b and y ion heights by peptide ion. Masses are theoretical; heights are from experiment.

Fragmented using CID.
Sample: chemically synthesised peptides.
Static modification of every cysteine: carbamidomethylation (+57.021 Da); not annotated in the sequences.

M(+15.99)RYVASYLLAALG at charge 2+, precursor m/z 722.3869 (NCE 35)
260.160  1 = y3
304.144  1 = b2
331.198  1 = y4
362.676  1 = b6++
444.208  1 = b7++
444.282  1 = y5
467.207  1 = b3
500.750  1 = b8++
557.292  4 = b9++
557.366  4 = y6
566.276  1 = b4
592.810  25 = b10++
628.329  100 = b11++
637.313  1 = b5
648.869  1 = y12++
684.871  82 = b12++
807.461  1 = y8
878.498  1 = y9
887.408  1 = b7
977.567  1 = y10
1000.492  2 = b8
1113.576  3 = b9
1140.630  1 = y11
1184.613  3 = b10
1255.650  2 = b11
1296.731  1 = y12

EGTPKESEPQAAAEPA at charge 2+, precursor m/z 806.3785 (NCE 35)
288.119  2 = b3
316.150  1 = y3
385.172  1 = b4
387.187  26 = y4
458.225  5 = y5
478.222  2 = b9++
513.267  2 = b5
529.262  9 = y6
542.251  3 = b10++
577.770  2 = b11++
613.288  10 = b12++
614.296  1 = y12++
642.309  10 = b6
648.807  1 = b13++
657.320  5 = y7
662.823  56 = y13++
713.328  14 = b14++
713.346  14 = y14++
729.341  11 = b7
741.857  5 = y15++
754.373  100 = y8
761.855  60 = b15++
858.384  79 = b8
883.416  5 = y9
970.448  4 = y10
1083.495  19 = b10
1099.490  5 = y11
1154.532  22 = b11
1225.570  63 = b12
1227.585  4 = y12
1296.607  1 = b13
1324.638  3 = y13
1425.649  2 = b14
1425.686  2 = y14

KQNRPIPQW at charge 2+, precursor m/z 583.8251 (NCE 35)
205.097  4 = y1
257.161  1 = b2
264.156  1 = b4++
312.682  1 = b5++
333.156  2 = y2
369.224  1 = b6++
371.204  1 = b3
398.727  1 = y6++
417.751  5 = b7++
430.208  69 = y3
455.748  1 = y7++
481.780  50 = b8++
519.778  4 = y8++
527.305  10 = b4
543.293  3 = y4
624.358  1 = b5
640.345  4 = y5
737.442  100 = b6
796.446  2 = y6
834.494  7 = b7
910.489  13 = y7
962.553  6 = b8
1038.548  18 = y8

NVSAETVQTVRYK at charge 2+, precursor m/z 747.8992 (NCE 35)
214.119  2 = b2
301.151  2 = b3
310.176  7 = y2
372.188  1 = b4
447.264  1 = y7++
466.277  31 = y3
497.788  3 = y8++
501.230  6 = b5
562.309  4 = y9++
565.346  14 = y4
593.315  3 = b11++
597.828  12 = y10++
602.278  7 = b6
641.344  100 = y11++
666.393  41 = y5
674.846  2 = b12++
690.878  16 = y12++
701.346  8 = b7
794.452  49 = y6
829.405  4 = b8
893.520  26 = y7
930.453  3 = b9
994.568  46 = y8
1029.521  2 = b10
1123.611  26 = y9
1185.622  21 = b11
1194.648  17 = y10
1281.680  42 = y11
1348.686  7 = b12

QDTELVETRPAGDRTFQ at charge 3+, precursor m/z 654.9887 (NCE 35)
244.093  2 = b2
276.150  1 = y4++
294.145  1 = y2
345.140  1 = b3
362.175  1 = y6++
395.193  1 = y3
446.220  4 = y8++
474.183  1 = b4
524.270  9 = y9++
536.767  6 = b9++
551.294  3 = y4
574.794  34 = y10++
585.293  1 = b10++
587.267  2 = b5
639.315  64 = y11++
649.323  100 = b12++
666.321  1 = y5
686.336  1 = b6
688.849  47 = y12++
706.836  1 = b13++
723.342  2 = y6
745.392  29 = y13++
794.379  2 = y7
809.913  4 = y14++
815.378  1 = b7
835.411  1 = b15++
860.437  22 = y15++
891.432  13 = y8
908.945  1 = b16++
916.426  1 = b8
917.950  4 = y16++
1047.533  1 = y9
1072.527  1 = b9
1148.581  1 = y10
1169.580  1 = b10

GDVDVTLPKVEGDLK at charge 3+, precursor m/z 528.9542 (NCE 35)
173.056  3 = b2
188.116  1 = y3++
260.197  4 = y2
272.124  5 = b3
281.148  1 = y5++
330.682  1 = y6++
375.224  1 = y3
387.151  4 = b4
394.729  1 = y7++
432.245  1 = y4
443.256  10 = y8++
486.219  11 = b5
499.798  13 = y9++
512.787  1 = b10++
550.322  50 = y10++
561.288  1 = y5
577.309  1 = b11++
587.267  3 = b6
599.856  21 = y11++
657.369  100 = y12++
660.356  1 = y6
663.333  3 = b13++
700.351  3 = b7
706.903  78 = y13++
719.875  1 = b14++
788.451  1 = y7
797.404  1 = b8
885.504  1 = y8
925.499  1 = b9
998.588  1 = y9
1024.567  1 = b10
1153.610  1 = b11